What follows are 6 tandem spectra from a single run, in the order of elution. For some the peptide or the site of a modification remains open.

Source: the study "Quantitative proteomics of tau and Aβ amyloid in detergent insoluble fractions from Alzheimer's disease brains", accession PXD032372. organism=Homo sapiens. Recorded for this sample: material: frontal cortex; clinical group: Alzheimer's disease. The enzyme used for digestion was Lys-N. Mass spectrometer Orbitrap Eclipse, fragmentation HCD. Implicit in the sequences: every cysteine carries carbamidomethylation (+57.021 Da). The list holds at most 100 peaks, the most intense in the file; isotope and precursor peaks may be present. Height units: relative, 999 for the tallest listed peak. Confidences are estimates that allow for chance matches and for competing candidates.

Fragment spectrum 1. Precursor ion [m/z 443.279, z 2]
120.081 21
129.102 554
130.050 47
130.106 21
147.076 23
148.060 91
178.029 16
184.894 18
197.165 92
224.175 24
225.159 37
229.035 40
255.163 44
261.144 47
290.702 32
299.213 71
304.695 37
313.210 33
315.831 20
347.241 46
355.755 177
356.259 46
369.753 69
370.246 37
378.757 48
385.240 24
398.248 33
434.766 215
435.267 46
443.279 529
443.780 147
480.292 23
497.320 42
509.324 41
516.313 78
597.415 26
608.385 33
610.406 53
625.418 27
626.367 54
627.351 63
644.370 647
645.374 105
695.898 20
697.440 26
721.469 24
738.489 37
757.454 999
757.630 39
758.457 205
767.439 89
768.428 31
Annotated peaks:
  148.060 y1
  261.144 y2
  516.313 y4
  644.370 y5
  757.454 y6
  370.246 b3
  625.418 b5
  313.210 b5^2
  369.753 b6^2
  130.050 y1-H2O
  224.175 b2-H2O
  225.159 b2-NH3
  255.163 b4-NH3^2
  608.385 b5-NH3
  304.695 b5-NH3^2
  721.469 b6-NH3
  597.415 a5
  434.766 precursor-NH3^2
  443.279 precursor^2
  398.248 internal-LQR
  497.320 internal-LQRV
  435.267 precursor-NH3^2 M+1
  443.780 precursor^2 M+1
  645.374 y5 M+1
  758.457 y6 M+1
Candidates, best first:
1) KLQRVLE, probability 90%

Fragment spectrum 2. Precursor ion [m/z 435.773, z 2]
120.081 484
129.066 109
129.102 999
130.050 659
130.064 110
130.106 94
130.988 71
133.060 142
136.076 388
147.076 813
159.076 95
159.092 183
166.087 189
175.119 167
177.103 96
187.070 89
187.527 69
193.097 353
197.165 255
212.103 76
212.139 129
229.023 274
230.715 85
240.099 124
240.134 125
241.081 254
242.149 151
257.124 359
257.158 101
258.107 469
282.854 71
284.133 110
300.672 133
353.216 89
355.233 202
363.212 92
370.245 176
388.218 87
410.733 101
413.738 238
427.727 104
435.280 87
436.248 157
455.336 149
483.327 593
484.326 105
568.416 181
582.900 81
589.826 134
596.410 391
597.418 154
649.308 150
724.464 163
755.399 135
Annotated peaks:
  147.076 y1
  388.218 y3
  257.158 b2
  370.245 b3
  483.327 b4
  596.410 b5
  724.464 b6
  129.066 y1-H2O
  130.050 y1-NH3
  257.124 y2-H2O
  258.107 y2-NH3
  240.134 b2-NH3
  353.216 b3-NH3
  568.416 a5
  355.233 internal-QLL
  484.326 b4 M+1
  597.418 b5 M+1
Candidates, best first:
1) KQLLIQQ, probability 80%

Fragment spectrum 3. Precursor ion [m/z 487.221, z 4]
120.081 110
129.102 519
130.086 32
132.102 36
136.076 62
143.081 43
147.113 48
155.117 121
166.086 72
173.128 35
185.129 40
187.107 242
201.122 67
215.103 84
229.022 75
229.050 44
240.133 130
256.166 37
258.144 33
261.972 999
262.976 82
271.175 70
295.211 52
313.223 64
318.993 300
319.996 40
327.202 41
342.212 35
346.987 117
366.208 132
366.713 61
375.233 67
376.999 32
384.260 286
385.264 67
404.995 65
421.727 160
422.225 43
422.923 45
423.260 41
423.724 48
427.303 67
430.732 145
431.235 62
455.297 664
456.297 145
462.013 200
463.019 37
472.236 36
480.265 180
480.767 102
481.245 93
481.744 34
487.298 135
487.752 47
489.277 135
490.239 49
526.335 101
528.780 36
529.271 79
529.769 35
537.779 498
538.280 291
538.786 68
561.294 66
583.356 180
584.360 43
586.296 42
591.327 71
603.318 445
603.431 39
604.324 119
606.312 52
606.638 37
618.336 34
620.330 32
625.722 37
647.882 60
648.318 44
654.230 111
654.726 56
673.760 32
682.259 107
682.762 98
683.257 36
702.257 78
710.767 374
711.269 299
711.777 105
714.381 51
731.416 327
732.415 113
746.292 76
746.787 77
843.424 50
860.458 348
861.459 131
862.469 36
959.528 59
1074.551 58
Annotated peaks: no ion series assigned
Candidates, best first: unassigned

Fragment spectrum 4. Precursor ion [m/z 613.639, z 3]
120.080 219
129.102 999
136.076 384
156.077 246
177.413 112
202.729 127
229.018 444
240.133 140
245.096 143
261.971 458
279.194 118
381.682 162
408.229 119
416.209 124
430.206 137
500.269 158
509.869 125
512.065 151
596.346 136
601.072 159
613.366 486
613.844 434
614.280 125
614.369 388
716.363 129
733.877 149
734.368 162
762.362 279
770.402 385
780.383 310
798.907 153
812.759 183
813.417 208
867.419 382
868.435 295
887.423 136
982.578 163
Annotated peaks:
  780.383 y8
  867.419 y9
  500.269 b4
  762.362 b6
  381.682 b6^2
  430.206 b7^2
  734.368 a6
  120.080 Imm-F
Candidates, best first:
1) KSFHFDPLSSGSRSSSL, probability 90%

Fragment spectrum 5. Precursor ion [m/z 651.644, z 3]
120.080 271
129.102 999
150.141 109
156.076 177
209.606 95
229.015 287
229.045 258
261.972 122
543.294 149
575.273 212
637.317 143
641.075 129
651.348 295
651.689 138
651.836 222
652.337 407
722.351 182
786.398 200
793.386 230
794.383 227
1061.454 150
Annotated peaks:
  575.273 y6
  722.351 y7
  793.386 y8
  1061.454 b9
  543.294 b5-NH3
  120.080 Imm-F
  794.383 y8 M+1
Candidates, best first:
1) KVFANPEDCVAFGKGENA, probability 60%

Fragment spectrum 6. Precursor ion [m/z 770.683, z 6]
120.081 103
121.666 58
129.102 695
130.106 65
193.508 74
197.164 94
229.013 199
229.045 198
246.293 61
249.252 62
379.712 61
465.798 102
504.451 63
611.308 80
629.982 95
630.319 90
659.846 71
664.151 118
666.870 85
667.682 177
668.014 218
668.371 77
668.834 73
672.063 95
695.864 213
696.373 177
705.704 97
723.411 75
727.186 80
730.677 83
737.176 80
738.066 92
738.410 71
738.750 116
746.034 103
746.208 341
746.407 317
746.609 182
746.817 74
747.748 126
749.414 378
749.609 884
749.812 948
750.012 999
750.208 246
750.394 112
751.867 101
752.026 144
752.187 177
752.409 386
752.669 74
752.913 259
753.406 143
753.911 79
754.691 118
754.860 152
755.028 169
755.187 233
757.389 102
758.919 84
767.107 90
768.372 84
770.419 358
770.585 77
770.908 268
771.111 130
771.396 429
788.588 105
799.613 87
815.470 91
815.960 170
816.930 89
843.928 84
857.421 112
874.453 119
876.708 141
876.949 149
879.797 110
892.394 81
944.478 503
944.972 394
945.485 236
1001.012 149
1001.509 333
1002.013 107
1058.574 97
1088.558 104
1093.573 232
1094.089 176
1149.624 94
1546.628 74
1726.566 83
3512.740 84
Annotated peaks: no ion series assigned
Candidates, best first: unknown